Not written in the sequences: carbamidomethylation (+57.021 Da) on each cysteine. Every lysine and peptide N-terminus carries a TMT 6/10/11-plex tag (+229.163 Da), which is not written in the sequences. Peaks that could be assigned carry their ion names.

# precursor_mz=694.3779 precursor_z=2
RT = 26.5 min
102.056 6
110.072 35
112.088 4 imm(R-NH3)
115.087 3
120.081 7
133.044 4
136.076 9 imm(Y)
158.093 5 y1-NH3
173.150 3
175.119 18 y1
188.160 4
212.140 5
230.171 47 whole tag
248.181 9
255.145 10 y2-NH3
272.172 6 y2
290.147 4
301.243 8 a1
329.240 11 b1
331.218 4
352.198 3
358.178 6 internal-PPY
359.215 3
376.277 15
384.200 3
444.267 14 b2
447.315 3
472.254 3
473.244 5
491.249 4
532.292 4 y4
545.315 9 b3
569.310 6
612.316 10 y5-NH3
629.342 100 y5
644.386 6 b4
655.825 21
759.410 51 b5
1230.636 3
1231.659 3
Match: VDTVDPPYPR (confidence 99%)
PTMs: only the fixed ones | Chemical formula: C60[13C]4H99N14[15N]O19 | Monoisotopic mass: 1386.7346 Da | Matched intensity: 67% | Cleavages seen: 8 of 9 | From protein: Vitronectin (VTN, P04004) | Observed mass: 1386.741 Da

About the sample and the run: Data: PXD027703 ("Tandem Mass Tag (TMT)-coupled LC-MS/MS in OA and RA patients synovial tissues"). Origin (species): Homo sapiens. Digestion of the proteins employed trypsin. Spectra from Q Exactive, fragmentation method HCD.